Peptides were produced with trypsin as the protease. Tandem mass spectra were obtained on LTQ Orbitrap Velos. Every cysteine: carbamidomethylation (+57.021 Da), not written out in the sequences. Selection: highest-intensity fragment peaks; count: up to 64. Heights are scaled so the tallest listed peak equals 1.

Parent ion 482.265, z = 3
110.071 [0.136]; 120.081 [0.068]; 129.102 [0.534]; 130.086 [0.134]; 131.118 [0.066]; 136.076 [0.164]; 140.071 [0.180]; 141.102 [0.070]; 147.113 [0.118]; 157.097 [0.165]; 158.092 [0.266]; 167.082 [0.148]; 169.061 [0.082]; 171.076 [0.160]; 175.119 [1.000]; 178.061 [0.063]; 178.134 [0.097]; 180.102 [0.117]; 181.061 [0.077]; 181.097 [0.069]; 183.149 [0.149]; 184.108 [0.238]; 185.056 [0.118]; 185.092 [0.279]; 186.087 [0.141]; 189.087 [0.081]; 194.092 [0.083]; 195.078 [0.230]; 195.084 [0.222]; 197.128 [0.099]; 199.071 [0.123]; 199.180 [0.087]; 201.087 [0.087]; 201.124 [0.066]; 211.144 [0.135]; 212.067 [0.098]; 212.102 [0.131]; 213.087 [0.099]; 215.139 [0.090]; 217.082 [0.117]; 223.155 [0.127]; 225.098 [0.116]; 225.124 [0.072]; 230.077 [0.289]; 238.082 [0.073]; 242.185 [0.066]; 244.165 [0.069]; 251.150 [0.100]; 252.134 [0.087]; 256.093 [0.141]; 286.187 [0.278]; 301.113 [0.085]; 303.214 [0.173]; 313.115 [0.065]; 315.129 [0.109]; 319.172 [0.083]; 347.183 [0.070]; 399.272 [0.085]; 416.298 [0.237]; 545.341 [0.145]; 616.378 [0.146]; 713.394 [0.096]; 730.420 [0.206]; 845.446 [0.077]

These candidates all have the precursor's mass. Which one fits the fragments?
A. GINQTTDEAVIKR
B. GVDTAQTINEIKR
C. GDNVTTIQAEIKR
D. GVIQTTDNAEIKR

Best fit: D
The counts of b and y ions that match are 3 for A, 5 for B, 5 for C and 8 for D.

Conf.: almost certain, 99%
Peaks accounted for: 129.102: a2, 157.097: b2, 158.092: y1-17, 175.119: y1, 242.185: a3, 286.187: y2-17, 301.113: internal DNA, 303.214: y2, 315.129: internal NAE, 399.272: y3-17, 416.298: y3, 545.341: y4, 616.378: y5, 713.394: y6-17, 730.420: y6, 845.446: y7